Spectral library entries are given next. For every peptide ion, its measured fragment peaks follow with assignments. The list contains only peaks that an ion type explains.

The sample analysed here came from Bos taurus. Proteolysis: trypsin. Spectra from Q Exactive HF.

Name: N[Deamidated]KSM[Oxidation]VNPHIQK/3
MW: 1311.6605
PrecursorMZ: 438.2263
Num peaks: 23
110.072 9 Imm-H
129.102 100 y1-H2O
130.086 23 y1-NH3
147.113 46 y1
226.119 24 b2-H2O
244.132 9 b2
258.145 5 y2-NH3
275.171 7 y2
311.687 22 y5++
348.200 5 internal PHI
388.254 15 y3
399.885 15 y10+++
416.895 7 p-CH4SO+++
432.224 9 p-H2O+++
432.555 11 p-NH3+++
478.196 8 b4
503.276 11 y9-CH4SO++
525.317 9 y4
535.280 12 y9++
577.260 6 b5
622.368 28 y5
736.414 10 y6
835.475 7 y7
Chance of being right: 98%